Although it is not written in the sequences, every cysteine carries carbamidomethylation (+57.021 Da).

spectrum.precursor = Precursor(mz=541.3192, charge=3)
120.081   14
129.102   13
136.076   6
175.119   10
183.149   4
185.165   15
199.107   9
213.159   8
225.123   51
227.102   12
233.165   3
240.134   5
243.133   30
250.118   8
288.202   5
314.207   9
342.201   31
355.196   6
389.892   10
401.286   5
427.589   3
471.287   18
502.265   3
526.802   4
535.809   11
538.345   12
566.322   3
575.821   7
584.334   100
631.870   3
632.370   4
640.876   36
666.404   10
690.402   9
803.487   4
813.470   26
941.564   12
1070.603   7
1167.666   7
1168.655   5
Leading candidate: (ac)-SLVLPEKFQHILR
Conf.: 99%
PTMs: acetylation on the N-terminus; Chemical formula: C76H124N20O19; Calculated mass: 1620.9352 Da; Mass error: +0.4 ppm; Bond coverage: 11 of 12; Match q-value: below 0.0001; Protein: Small ribosomal subunit protein uS13 (NEZAVI_LOCUS52, A0A9P0E1R1); Residues: 2-14; Residues whose order the peaks leave open: S1-L2
Explained peaks:
120.081	Imm-F
175.119	y1
185.165	int LV-CO
199.107	int PE-CO
213.159	int LV
225.123	b2-H2O
227.102	int PE
243.133	b2
288.202	y2
314.207	a3
342.201	b3
355.196	int PEK
401.286	y3
427.589	y10+++
471.287	y7++
502.265	int PEKF
526.802	y8-H2O++
535.809	y8++
538.345	y4
575.821	y9-NH3++
584.334	y9++
631.870	y10-H2O++
632.370	y10-H2O++ isotope
640.876	y10++
666.404	y5
813.470	y6
941.564	y7
1070.603	y8
1167.666	y9

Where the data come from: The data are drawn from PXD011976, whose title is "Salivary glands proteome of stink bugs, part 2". Material from Nezara viridula was analysed. Sample conditions: material: salivary glands; sex and stage: mature female; extract: soluble protein extract, trypsin digest. Enzymatic digestion was performed using trypsin. Tandem mass spectra were obtained on Q Exactive Plus.